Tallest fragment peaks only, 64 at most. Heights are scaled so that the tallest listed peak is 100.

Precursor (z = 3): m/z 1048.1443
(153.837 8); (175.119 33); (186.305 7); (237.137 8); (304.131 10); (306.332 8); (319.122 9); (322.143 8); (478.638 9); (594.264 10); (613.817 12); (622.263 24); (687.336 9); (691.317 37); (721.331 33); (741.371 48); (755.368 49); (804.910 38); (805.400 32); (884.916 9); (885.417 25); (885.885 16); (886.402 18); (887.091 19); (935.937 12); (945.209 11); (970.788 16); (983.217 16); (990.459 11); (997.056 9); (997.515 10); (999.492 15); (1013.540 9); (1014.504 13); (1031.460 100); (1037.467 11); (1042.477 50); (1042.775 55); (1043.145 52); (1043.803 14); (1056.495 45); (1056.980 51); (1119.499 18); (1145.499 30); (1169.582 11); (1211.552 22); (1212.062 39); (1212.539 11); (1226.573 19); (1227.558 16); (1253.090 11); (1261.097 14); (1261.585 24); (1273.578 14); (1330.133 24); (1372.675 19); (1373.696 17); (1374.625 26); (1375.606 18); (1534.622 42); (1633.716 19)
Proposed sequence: FSSYHVK[Carbamidomethyl]TAFFHVC[Carbamidomethyl]TQNPQDSQWDR, probability 70%
Annotated peaks: 175.119 y1 | 237.137 HV internal | 304.131 b3-H2O | 322.143 b3 | 594.264 a5 | 622.263 b5 | 691.317 y5 | 721.331 b6 | 755.368 b12²⁺ | 804.910 b13²⁺ | 884.916 b14²⁺ | 885.885 y14²⁺ | 990.459 b8-NH3 | 1031.460 y8 | 1042.477 parent-NH3³⁺ | 1056.495 b17²⁺ | 1145.499 y9 | 1211.552 y19²⁺ | 1212.062 y19²⁺ isotope | 1226.573 b20²⁺ | 1261.097 y20²⁺ | 1261.585 b21-NH3²⁺ | 1273.578 y10 | 1372.675 b11 | 1374.625 y11 | 1534.622 y12 | 1633.716 y13

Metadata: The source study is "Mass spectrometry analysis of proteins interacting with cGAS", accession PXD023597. The sample was prepared from Homo sapiens. Peptides were generated by digestion with trypsin. For these measurements the instrument was LTQ Orbitrap Elite and fragmentation was done by HCD.